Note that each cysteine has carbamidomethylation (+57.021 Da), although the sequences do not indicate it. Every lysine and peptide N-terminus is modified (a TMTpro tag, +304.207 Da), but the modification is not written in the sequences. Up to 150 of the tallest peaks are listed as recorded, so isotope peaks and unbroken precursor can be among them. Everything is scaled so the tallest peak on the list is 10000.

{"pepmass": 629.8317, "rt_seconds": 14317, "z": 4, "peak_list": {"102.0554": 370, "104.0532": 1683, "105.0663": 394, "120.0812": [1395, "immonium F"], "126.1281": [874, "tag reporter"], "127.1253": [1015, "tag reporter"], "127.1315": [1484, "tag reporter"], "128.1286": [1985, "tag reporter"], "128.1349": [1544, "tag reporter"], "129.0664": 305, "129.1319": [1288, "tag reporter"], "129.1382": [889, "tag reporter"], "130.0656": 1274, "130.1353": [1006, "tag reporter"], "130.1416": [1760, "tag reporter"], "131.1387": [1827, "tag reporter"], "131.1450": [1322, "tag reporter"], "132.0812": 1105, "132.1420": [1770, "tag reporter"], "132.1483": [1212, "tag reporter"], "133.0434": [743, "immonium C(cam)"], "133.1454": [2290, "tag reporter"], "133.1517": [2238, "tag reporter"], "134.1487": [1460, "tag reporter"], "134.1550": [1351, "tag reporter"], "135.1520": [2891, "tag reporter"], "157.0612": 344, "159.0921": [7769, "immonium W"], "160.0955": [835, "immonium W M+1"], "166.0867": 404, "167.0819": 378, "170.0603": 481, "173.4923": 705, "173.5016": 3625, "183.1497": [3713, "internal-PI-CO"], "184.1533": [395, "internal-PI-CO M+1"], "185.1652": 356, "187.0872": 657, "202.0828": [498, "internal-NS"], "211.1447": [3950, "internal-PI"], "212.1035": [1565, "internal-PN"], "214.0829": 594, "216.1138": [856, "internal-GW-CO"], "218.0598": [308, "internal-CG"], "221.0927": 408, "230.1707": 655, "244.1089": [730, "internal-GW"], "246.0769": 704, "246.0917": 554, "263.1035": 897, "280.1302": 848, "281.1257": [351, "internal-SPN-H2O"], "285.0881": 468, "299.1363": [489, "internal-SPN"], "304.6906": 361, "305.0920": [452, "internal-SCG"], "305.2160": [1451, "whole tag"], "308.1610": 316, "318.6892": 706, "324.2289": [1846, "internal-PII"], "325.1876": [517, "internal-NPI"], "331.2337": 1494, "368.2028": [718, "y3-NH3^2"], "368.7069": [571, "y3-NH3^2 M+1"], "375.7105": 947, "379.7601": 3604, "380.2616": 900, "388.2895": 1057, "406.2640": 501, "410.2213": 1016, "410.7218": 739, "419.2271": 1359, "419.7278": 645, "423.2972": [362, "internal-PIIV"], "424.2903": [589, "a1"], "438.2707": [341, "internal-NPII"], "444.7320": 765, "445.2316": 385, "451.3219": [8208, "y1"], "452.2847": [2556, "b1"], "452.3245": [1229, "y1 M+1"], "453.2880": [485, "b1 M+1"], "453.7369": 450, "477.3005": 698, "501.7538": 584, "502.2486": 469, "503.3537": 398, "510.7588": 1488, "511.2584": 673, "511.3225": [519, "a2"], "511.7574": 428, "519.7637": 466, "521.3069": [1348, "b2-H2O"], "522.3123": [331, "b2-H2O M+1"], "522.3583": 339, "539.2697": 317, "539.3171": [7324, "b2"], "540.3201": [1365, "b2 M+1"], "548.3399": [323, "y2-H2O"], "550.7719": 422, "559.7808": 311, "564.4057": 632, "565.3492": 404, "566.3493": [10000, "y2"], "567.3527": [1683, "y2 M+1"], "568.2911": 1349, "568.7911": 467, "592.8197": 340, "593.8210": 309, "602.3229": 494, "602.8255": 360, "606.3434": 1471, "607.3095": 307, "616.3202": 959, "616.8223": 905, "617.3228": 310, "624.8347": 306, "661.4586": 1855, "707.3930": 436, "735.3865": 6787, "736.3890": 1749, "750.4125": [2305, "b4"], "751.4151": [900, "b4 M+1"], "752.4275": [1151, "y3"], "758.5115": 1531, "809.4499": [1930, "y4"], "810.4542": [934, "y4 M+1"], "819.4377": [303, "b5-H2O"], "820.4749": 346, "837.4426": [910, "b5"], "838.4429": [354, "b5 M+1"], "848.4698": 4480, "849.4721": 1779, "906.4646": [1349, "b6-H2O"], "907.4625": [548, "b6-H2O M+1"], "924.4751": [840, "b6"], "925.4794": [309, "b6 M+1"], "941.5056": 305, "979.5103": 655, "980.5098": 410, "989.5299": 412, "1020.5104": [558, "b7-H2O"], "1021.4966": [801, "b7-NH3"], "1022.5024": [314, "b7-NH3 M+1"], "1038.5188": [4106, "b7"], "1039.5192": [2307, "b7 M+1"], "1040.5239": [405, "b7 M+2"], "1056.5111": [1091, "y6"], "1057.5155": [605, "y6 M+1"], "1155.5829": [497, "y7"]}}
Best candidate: FSPNSSNPIIVSCGWDK 0.99
Elemental formula: C100[13C]14H176N24[15N]4O33S | Precursor mass error: -2.0 ppm | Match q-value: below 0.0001 | From protein: Small ribosomal subunit protein RACK1 (Rack1, P68040) | Location: 156-172 | Taxon: Mus musculus | Neutral mass: 2515.298 Da | Order taken from the database: P3-N4, P8-I10, S12-C13

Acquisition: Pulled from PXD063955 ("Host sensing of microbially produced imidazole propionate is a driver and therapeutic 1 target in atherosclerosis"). The sample was sourced from Mus musculus. Digestion enzyme: trypsin. Precursors were fragmented using HCD; instrument: Orbitrap Fusion.